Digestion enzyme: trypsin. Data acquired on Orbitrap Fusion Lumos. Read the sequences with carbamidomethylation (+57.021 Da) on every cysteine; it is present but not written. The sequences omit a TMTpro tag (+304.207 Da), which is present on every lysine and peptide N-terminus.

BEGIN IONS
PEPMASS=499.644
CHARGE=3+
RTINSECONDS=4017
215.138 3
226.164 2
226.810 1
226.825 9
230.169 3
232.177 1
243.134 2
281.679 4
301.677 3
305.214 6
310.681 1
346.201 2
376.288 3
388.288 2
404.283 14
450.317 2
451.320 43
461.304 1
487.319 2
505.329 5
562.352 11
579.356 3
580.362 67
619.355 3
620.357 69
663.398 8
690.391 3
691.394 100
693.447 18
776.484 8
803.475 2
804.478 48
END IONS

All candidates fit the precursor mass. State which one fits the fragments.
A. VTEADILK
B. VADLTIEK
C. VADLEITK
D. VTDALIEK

The answer is D.

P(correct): 0.99
Fragment assignments:
* 691.394 = b4+
* 620.357 = b3+
* 580.362 = y2+
* 804.478 = b5+
* 451.320 = y1+
* 693.447 = y3+
* 404.283 = b1+
* 562.352 = y2-H2O+
* 776.484 = a5+
* 663.398 = a4+
* 305.214 = intact tag
* 505.329 = b2+
* 281.679 = y2-H2O++
* 215.138 = internal IE-CO
* 376.288 = a1+
* 487.319 = b2-H2O+
* 243.134 = internal IE
* 226.164 = y1++